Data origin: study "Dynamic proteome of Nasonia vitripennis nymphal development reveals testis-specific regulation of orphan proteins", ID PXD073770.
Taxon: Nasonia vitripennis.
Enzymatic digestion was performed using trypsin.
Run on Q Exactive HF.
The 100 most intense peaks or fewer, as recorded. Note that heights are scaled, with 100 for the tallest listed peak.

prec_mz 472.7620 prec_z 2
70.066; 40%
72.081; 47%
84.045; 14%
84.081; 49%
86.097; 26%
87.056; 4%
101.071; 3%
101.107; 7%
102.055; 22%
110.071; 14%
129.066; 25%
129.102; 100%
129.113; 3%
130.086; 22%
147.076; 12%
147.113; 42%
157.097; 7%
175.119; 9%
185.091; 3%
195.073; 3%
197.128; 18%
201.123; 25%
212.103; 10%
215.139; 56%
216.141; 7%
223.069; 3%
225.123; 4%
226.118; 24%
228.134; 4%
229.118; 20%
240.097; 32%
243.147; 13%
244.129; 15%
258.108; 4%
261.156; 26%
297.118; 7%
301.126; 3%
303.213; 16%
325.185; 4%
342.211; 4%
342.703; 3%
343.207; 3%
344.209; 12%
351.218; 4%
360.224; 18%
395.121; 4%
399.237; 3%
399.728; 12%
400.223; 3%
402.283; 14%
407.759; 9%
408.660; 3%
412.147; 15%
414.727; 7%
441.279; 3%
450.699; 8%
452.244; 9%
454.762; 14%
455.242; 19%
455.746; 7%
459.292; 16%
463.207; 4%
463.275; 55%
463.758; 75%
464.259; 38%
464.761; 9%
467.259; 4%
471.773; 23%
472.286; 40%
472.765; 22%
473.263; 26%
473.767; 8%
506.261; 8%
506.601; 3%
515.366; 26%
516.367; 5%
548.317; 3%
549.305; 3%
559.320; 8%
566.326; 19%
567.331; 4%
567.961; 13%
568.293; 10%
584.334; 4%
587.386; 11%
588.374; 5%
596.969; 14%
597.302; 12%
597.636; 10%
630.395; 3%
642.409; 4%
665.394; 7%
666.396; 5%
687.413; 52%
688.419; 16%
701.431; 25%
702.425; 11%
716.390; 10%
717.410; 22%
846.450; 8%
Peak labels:
| m/z | ion |
|---|---|
| 72.081 | imm V |
| 84.045 | imm E-H2O |
| 84.081 | imm K-NH3 |
| 86.097 | imm L/I |
| 101.071 | imm Q |
| 101.107 | imm K |
| 102.055 | a1 |
| 129.102 | y1-H2O |
| 129.113 | imm R |
| 130.086 | y1-NH3 |
| 147.113 | y1 |
| 240.097 | b2-H2O |
| 258.108 | b2 |
| 297.118 | b3-H2O |
| 303.213 | y2 |
| 344.209 | y6++ |
| 399.237 | y7-H2O++ |
| 399.728 | y7-NH3++ |
| 402.283 | y3 |
| 412.147 | b4-H2O |
| 463.758 | p-H2O++ |
| 464.259 | p-H2O++ iso1 |
| 464.761 | p-H2O++ iso2 |
| 515.366 | y4 |
| 516.367 | y4 iso1 |
| 630.395 | y5 |
| 687.413 | y6 |
| 688.419 | y6 iso1 |
ID: EQGDLVRK [0.99]
Formula: C39H69N13O14
Intensity explained: 43%
Cleavages seen: 6 of 7
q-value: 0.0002
From protein: Glycine--tRNA ligase (100123216, A0A7M7GBT4)
Protein positions: 77-84
Protein's organism: Nasonia vitripennis